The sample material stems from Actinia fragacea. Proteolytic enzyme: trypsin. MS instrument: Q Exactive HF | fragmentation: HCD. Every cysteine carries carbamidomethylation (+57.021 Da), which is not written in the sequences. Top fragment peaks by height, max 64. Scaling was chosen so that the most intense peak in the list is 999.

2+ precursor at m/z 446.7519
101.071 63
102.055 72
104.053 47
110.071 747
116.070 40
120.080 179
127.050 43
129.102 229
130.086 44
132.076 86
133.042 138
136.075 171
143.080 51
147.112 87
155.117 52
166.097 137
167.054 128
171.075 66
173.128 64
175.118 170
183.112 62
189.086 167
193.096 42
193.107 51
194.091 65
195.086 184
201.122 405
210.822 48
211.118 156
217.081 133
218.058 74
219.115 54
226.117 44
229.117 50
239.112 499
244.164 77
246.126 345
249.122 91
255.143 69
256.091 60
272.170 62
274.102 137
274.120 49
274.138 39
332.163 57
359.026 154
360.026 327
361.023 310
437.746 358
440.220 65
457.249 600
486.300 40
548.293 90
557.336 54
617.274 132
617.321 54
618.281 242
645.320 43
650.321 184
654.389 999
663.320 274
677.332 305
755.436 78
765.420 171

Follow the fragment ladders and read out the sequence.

A precursor at m/z 446.7519 with charge 2+ means a neutral mass of 891.489 Da.

Reading from the C-terminal end, the y series starts at water plus a proton (19.018):
y1 175.118: +156.100 = R
y2 272.170: +97.052 = P
y4 486.300: +214.130 = a gap that could be L/I + T
y5 557.336: +71.036 = A
y6 654.389: +97.053 = P
y7 755.436: +101.047 = T
From the last y ion to the whole peptide (MH+): 137.06 = H

Partial sequence: HTPA<gap 214.130>PR.

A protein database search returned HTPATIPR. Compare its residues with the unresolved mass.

The gap of 214.130 is TI, calculated 214.132.
Its calculated mass is 891.493 Da, and the precursor gives 891.489.

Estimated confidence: almost certain
Annotated peaks: 110.071 [imm H]; 175.118 [y1+]; 211.118 [a2+]; 239.112 [b2+]; 255.143 [y2-NH3+]; 272.170 [y2+]; 437.746 [precursor-H2O++]; 486.300 [y4+]; 557.336 [y5+]; 654.389 [y6+]; 755.436 [y7+]